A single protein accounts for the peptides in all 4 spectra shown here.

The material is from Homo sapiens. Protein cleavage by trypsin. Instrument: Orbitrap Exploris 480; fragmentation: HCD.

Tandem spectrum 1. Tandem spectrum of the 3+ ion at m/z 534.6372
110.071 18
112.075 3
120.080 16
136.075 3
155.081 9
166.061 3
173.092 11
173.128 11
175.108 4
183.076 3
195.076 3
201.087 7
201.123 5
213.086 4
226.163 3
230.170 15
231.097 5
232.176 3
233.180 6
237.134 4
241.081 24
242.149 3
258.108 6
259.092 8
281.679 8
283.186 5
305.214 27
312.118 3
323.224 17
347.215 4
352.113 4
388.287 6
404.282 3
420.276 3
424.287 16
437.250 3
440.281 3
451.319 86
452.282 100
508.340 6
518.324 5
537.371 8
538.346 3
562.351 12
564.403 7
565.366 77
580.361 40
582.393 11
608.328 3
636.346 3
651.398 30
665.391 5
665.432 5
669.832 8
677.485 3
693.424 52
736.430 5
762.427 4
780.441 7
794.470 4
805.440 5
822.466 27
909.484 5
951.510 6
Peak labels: 451.319 y1 +K(+304.21); 226.163 y1++; 580.361 y2 +E; 651.398 y3 +A; 780.441 y4 +E; 909.484 y5 +E; 452.282 b1 +(+304.21)-F; 565.366 b2 +L; 693.424 b3 +Q; 822.466 b4 +E; 951.510 b5 +E; 562.351 y2-H2O; 281.679 y2-H2O++; 762.427 y4-H2O; 805.440 b4-NH3; 424.287 a1; 537.371 a2; 665.432 a3; 794.470 a4; 173.092 internal EA-CO; 183.076 internal EA-H2O; 201.087 internal EA; 231.097 internal EE-CO; 241.081 internal EE-H2O; 242.149 internal LQ; 258.108 internal QE; 259.092 internal EE; 120.080 immonium F; 305.214 tag ion
Call: (+304.21)-FLQEEAEK(+304.21)
Assignment confidence: firm

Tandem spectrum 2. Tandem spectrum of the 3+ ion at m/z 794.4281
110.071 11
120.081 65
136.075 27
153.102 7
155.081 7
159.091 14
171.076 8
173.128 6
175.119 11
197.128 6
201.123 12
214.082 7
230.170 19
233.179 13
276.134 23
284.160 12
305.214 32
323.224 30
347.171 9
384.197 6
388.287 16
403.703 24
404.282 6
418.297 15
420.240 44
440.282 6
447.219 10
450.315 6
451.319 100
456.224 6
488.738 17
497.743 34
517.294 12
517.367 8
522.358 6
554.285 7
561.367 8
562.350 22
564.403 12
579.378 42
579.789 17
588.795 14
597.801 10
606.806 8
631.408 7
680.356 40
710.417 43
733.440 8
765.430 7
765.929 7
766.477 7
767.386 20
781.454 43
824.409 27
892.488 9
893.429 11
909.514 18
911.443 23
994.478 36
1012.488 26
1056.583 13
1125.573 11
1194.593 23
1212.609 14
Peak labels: 451.319 y1 +K(+304.21); 579.378 y2 +Q; 710.417 y3 +M; 781.454 y4 +A; 909.514 y5 +Q; 1056.583 y6 +F; 420.240 b1 +(+304.21)-D; 517.294 b2 +P; 680.356 b3 +Y; 767.386 b4 +S; 824.409 b5 +G; 911.443 b6 +S; 1012.488 b7 +T; 1125.573 b8 +I; 1212.609 b9 +S; 561.367 y2-H2O; 562.350 y2-NH3; 892.488 y5-NH3; 893.429 b6-H2O; 994.478 b7-H2O; 1194.593 b9-H2O; 173.128 internal IS-CO; 201.123 internal IS; 276.134 internal FQ; 347.171 internal FQA; 120.081 immonium F; 136.075 immonium Y; 305.214 tag ion
Call: (+304.21)-DPYSGSTISLFQAMQK(+304.21)
Assignment confidence: firm

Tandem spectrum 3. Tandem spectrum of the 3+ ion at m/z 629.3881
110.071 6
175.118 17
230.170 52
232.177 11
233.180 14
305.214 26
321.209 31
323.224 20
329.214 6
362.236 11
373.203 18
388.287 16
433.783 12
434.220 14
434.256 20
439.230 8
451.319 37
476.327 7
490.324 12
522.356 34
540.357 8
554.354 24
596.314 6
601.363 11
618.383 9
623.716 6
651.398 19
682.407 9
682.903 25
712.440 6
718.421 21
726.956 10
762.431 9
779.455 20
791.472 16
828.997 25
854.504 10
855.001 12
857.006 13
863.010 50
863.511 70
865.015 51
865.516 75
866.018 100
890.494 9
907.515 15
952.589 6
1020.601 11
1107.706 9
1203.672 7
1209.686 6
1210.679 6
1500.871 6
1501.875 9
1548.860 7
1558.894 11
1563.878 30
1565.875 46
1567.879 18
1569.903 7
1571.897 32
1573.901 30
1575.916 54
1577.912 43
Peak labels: 451.319 y1 +K(+304.21); 522.356 y2 +A; 651.398 y3 +E; 779.455 y4 +Q; 907.515 y5 +Q; 1020.601 y6 +L; 726.956 y7++ +K(+304.21); 434.256 b1 +(+304.21)-E; 433.783 b2++ +K(+304.21); 490.324 b3++ +L; 1107.706 b4 +Q; 554.354 b4++; 618.383 b5++ +Q; 682.903 b6++ +E; 718.421 b7++ +A; 762.431 y4-NH3; 890.494 y5-NH3; 623.716 p-NH3+++; 305.214 tag ion
Call: (+304.21)-EK(+304.21)LQQEAK(+304.21)
Assignment confidence: firm

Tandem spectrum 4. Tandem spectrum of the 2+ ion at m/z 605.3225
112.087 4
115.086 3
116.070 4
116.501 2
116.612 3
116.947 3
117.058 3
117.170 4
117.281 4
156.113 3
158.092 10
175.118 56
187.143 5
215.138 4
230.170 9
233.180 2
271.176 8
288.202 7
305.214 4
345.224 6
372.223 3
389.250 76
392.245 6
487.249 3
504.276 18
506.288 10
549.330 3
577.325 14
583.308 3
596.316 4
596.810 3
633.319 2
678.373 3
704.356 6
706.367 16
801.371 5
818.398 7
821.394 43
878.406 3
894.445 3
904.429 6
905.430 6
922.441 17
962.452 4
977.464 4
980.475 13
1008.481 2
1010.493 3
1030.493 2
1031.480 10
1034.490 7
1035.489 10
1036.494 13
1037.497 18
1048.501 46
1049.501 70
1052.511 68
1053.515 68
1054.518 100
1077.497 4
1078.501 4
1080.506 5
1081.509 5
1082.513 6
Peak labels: 175.118 y1 +R; 288.202 y2 +L; 389.250 y3 +T; 504.276 y4 +D; 633.319 y5 +E; 704.356 y6 +A; 818.398 y7 +N; 392.245 b1 +(+304.21)-S; 506.288 b2 +N; 577.325 b3 +A; 706.367 b4 +E; 821.394 b5 +D; 922.441 b6 +T; 158.092 y1-NH3; 271.176 y2-NH3; 372.223 y3-NH3; 487.249 y4-NH3; 801.371 y7-NH3; 904.429 b6-H2O; 549.330 a3; 678.373 a4; 894.445 a6; 596.316 p-H2O++; 596.810 p-NH3++; 112.087 immonium R-NH3; 305.214 tag ion; 905.430 b6-H2O isotope
Call: (+304.21)-SNAEDTLR
Assignment confidence: firm

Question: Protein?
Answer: Plectin (PLEC, Q15149).